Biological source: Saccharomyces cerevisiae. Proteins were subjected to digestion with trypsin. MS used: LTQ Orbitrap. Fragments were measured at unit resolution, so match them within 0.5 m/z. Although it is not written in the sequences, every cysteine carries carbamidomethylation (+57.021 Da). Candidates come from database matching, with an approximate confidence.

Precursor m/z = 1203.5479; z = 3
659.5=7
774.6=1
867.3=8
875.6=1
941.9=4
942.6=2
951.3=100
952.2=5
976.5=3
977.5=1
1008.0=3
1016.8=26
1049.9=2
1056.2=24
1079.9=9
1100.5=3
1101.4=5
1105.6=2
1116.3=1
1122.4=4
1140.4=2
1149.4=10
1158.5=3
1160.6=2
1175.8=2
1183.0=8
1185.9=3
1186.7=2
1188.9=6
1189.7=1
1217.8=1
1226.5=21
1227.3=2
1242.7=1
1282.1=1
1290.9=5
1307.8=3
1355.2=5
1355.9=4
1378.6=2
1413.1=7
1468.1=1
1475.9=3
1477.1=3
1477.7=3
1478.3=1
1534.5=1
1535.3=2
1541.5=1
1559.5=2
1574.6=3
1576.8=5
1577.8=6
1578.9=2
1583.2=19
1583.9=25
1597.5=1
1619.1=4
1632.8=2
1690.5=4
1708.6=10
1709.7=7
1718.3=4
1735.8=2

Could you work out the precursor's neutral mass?
The calculation (m/z − 1.00728) × 3 returns 3607.622 Da.

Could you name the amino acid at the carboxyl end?
Arginine, R.

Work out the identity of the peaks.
{"y19 2+": 951.3, "y20 2+": 1016.8, "y31 3+": 1056.2, "y25 2+": 1226.5, "y31 2+": 1583.2, "b16": 1708.6, "y23 2+": 1149.4, "y32 3+": 1079.9, "y17 2+": 867.3, "b16 isotope": 1709.7, "y7": 659.5, "y28 2+": 1413.1, "b15": 1577.8, "y16": 1576.8, "y26 2+": 1290.9, "y27 2+": 1355.2, "y33 3+": 1122.4, "y32 2+": 1619.1, "b28 2+": 1475.9, "y22 2+": 1100.5, "b10": 1158.5, "y13": 1307.8, "y10": 976.5, "b32 2+": 1632.8, "b15 isotope": 1578.9, "y10 isotope": 977.5}

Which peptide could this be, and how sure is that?
EDQAPDEDEEGPPPAMPARPTATTETTDATAAAVR
Est. probability: 99%
Alternative assignments: none in contention

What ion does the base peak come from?
The peak at m/z 951.3 is assigned to y19 2+, which represents the last 19 residues (PARPTATTETTDATAAAVR), charge 2+.

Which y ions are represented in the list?
y7, y10, y13, y16, y17, y19, y20, y22, y23, y25, y26, y27, y28, y31, y32 and y33.

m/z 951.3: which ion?
The identity of the m/z 951.3 peak is y19 2+: the last 19 residues (PARPTATTETTDATAAAVR), charge 2+.